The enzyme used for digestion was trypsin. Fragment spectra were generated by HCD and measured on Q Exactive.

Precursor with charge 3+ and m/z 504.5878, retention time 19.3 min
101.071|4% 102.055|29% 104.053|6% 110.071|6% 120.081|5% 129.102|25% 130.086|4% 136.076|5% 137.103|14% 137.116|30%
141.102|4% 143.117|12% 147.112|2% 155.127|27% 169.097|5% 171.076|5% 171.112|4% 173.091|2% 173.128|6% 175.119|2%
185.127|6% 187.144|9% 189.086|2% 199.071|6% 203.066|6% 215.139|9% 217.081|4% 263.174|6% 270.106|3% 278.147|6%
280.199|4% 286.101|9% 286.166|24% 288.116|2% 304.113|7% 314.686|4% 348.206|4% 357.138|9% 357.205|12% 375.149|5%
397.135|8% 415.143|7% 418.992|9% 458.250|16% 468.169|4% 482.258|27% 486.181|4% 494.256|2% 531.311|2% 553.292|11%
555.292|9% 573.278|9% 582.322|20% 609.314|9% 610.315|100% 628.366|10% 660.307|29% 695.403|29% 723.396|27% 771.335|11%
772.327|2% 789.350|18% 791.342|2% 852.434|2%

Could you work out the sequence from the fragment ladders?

The uncharged mass of the precursor at m/z 504.5878 (3+) is 1510.742 Da.

Reading the y ions from the C-terminus, with water plus a proton (19.018) as the start:
y1 155.127: +136.109 = K(+8.01)
y2 286.166: +131.039 = M
y3 357.205: +71.039 = A
y4 458.250: +101.045 = T
y5 573.278: +115.028 = D
y6 660.307: +87.029 = S
y7 789.350: +129.043 = E
From the last y ion to the whole peptide (MH+): 722.40 = a gap (residues unknown)

From the N-terminus, the b series, with one proton (1.007) as its origin:
b 280.199: +279.192 = a gap (residues unknown)
b 482.258: +202.059 = a gap that may be A + M, or D + S (this step gives no order)
b 553.292: +71.034 = A
b 610.315: +57.023 = G
b 723.396: +113.081 = L/I
b 852.434: +129.038 = E

What the steps support is [279.192][202.059]AGLESDTAMK[Label:13C(6)15N(2)]; they leave the rest open. Read L as L or I.

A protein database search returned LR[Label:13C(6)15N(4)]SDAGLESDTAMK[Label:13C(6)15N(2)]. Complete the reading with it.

The gap of 279.192 is LR[Label:13C(6)15N(4)], calculated 279.193.
The gap of 202.059 is SD, calculated 202.059.
Calculated mass 1510.742 Da; observed 1510.742 Da.

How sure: 99%
Marked peaks: y1 at 155.127, y2 at 286.166, y3 at 357.205, y4 at 458.250, y5 at 573.278, y6 at 660.307, y7 at 789.350, b2 at 280.199, b4 at 482.258, b5 at 553.292, b6 at 610.315, b7 at 723.396, b8 at 852.434, y1-18 at 137.116, y7-18 at 771.335, y7-17 at 772.327, b2-17 at 263.174, a6 at 582.322, a7 at 695.403, int GL-28 at 143.117, int GL at 171.112, int TA at 173.091, int ES-28 at 189.086, int ES-18 at 199.071, int SD at 203.066, int ES at 217.081, int DTA-18 at 270.106, int SDT-18 at 286.101, int DTA at 288.116, int SDT at 304.113, int SDTA at 375.149, imm. E at 102.055, imm. M at 104.053